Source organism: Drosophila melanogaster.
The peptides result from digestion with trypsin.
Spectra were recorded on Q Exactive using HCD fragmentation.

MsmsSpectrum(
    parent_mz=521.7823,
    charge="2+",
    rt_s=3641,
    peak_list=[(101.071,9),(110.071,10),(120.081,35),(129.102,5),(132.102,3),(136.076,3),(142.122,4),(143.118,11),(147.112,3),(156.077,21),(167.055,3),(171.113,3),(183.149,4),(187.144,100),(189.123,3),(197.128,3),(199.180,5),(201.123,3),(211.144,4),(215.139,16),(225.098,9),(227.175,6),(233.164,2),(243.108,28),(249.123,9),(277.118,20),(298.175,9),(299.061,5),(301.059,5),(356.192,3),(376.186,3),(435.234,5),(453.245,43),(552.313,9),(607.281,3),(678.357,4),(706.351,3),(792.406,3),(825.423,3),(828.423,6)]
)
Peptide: TIFEVPLSH (prob. 0.99)
Modifications: none
Mass error: +0.5 ppm
Explained intensity: 80%
From protein: FACT complex subunit Ssrp1 (Ssrp, Q05344)
Precursor neutral mass: 1041.550 Da
Peak annotations: 110.071 imm H, 120.081 imm F, 156.077 y_1, 183.149 internal-PL-CO, 187.144 a_2, 197.128 b_2-H2O, 201.123 internal-LS, 211.144 internal-PL, 215.139 b_2, 225.098 y_2-H2O, 243.108 y_2, 249.123 internal-FE-CO, 277.118 internal-FE, 298.175 internal-PLS, 356.192 y_3, 376.186 internal-FEV, 435.234 y_4-H2O, 453.245 y_4, 552.313 y_5, 828.423 y_7